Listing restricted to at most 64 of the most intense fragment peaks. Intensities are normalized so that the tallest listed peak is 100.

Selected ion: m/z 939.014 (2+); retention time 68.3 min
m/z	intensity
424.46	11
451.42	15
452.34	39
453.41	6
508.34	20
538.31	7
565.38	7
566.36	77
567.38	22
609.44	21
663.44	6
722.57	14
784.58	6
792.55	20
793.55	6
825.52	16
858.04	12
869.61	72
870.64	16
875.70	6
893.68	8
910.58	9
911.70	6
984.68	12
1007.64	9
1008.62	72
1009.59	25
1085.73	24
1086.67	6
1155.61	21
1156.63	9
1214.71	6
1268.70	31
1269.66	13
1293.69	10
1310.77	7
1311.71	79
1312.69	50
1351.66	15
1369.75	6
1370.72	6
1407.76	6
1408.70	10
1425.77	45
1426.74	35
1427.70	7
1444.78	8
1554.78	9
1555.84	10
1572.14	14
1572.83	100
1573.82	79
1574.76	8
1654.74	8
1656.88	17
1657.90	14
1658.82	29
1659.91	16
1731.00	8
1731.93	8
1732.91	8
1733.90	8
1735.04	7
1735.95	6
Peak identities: a1 at 424.46, y1 at 451.42, b1 at 452.34, b1 isotope at 453.41, y2 at 508.34, a2 at 538.31, b2 at 566.36, b2 isotope at 567.38, y3 at 609.44, b3 at 663.44, y4 at 722.57, b4 at 792.55, b4 isotope at 793.55, y5 at 869.61, y5 isotope at 870.64, y6 at 984.68, b6 at 1008.62, b6 isotope at 1009.59, y7 at 1085.73, y7 isotope at 1086.67, b7 at 1155.61, b7 isotope at 1156.63, y8 at 1214.71, b8 at 1268.70, b8 isotope at 1269.66, y9-18 at 1293.69, y9 at 1311.71, y9 isotope at 1312.69, b9-18 at 1351.66, b9 at 1369.75, b9 isotope at 1370.72, y10-18 at 1407.76, b10-18 or y10-17 at 1408.70, y10 at 1425.77
Possible peptides:
1) [+304.2054]-FNPETDFLTGK[+304.2054] | secure, 99%
PTMs: an iTRAQ 8-plex tag on the N-terminus and an iTRAQ 8-plex tag on K11 | Molecular formula: C72[13C]14H133N19[15N]2O25 | Monoisotopic mass: 1876.0192 Da | Intensity explained: 62% | Backbone bonds with an ion: 10 of 10 | Protein match: Aconitate hydratase, mitochondrial (Aco2, Q9ER34) | Position in protein: 507-517 | Order taken from the database: none

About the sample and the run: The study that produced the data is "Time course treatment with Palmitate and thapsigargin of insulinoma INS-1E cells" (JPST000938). Material from Rattus rattus was analysed. Experimental condition: material: INS-1E insulinoma cells; strain: INS-1E. The proteins had been digested by trypsin. Instrument: LTQ Orbitrap Velos, CID. Fragment masses are of low resolution, good to about 0.5 m/z.